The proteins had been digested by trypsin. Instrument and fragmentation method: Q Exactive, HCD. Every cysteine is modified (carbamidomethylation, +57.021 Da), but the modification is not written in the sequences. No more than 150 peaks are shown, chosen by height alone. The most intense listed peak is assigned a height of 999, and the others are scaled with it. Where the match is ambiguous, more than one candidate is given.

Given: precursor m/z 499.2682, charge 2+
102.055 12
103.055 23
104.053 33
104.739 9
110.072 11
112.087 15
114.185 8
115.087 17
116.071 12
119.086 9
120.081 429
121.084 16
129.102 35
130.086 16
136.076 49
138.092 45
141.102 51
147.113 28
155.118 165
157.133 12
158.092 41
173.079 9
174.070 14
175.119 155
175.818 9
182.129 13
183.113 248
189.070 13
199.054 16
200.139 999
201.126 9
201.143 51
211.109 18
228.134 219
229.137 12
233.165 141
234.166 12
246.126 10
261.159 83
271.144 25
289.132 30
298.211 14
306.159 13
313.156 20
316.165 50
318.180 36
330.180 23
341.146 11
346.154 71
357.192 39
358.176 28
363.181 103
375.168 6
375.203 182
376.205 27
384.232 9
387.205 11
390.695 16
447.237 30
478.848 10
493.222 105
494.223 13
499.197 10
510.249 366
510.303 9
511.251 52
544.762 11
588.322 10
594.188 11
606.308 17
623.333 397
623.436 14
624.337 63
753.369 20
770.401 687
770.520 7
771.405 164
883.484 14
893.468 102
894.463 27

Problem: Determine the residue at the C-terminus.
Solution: Arginine, i.e. R.

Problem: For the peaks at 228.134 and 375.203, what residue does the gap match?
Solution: The difference is 147.069, which corresponds to phenylalanine (F), residue mass 147.068.

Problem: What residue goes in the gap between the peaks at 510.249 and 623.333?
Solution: The spacing of 113.084 matches leucine or isoleucine (L/I), whose residue mass is 113.084.

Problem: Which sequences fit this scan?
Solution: NLFIFGMR
Chance of being right: 0.99
Alternative assignments: -

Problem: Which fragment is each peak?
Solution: [(200.139, "a2"), (770.401, "y6"), (120.081, "imm F"), (623.333, "y5"), (510.249, "y4"), (228.134, "b2"), (375.203, "b3"), (771.405, "y6 isotope"), (175.119, "y1"), (233.165, "internal LF-CO"), (493.222, "y4-NH3"), (363.181, "y3"), (261.159, "internal LF"), (346.154, "y3-NH3"), (624.337, "y5 isotope"), (511.251, "y4 isotope"), (201.143, "a2 isotope"), (158.092, "y1-NH3"), (357.192, "b3-H2O"), (318.180, "internal IFG"), (104.053, "imm M"), (289.132, "y2-NH3"), (358.176, "b3-NH3"), (376.205, "b3 isotope"), (753.369, "y6-NH3"), (211.109, "b2-NH3"), (606.308, "y5-NH3"), (121.084, "imm F isotope"), (112.087, "imm R-NH3"), (883.484, "y7"), (189.070, "internal GM"), (494.223, "y4-NH3 isotope"), (306.159, "y2"), (229.137, "b2 isotope"), (234.166, "internal LF-CO isotope")]

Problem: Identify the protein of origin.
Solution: Alpha-1,4 glucan phosphorylase (PYGB, C0H9H1), residues 708 to 715 (not unique: other genes encoding it, 2).